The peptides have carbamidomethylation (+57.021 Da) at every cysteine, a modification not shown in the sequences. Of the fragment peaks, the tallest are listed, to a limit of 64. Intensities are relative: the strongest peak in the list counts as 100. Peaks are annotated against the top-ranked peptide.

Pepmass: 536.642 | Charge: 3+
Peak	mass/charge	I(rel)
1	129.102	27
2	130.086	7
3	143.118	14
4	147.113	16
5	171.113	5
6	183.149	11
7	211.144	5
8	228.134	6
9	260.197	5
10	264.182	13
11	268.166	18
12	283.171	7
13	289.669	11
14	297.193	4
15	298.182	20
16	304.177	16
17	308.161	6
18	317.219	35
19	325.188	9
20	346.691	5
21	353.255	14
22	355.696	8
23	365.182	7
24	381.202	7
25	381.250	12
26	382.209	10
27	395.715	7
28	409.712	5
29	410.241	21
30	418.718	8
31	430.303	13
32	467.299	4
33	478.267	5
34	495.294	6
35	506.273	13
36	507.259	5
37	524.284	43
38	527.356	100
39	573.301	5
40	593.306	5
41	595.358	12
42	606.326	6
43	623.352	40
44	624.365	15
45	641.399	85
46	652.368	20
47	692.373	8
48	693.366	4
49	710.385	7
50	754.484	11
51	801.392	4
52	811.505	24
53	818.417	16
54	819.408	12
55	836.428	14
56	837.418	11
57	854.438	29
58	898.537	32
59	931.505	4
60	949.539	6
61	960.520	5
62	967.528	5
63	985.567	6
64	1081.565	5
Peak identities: y1 +K 147.113, y2 +I 260.197, y3 +G 317.219, y4 +I 430.303, y5 +P 527.356, y5²⁺ 264.182, y6 +N 641.399, y7 +I 754.484, y8 +G 811.505, y9 +S 898.537, y10 +S 985.567, b4 410.241, b5 +N 524.284, b6 +V 623.352, b7 +S 710.385, b7²⁺ 355.696, b9 +SG 854.438, b10 +I 967.528, b11 +N 1081.565, y1-H2O 129.102, y1-NH3 130.086, b5-H2O 506.273, b5-NH3 507.259, b6-NH3 606.326, b7-H2O 692.373, b7-H2O²⁺ 346.691, b9-H2O 836.428, b9-NH3 837.418, b9-H2O²⁺ 418.718, a6 595.358, internal-GL-CO 143.118, internal-GL 171.113, internal-PI-CO 183.149, internal-PI 211.144, internal-IN 228.134, internal-PIG 268.166, internal-INP 325.188, internal-PIGI 381.250, internal-GINP 382.209, b6 iso1 624.365, b7-H2O iso1 693.366
Top candidate: [Glu->pyro-Glu]-EGLKNVSSGINPIGIK (99%)
Explained intensity: 79%; Bond coverage: 12 of 15

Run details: The sample under study is from Borreliella burgdorferi. Conditions of this sample: run type: fraction series; strain: B31-5A4; extract: total proteome, high pH reversed-phase fractionation; fraction: fraction 12.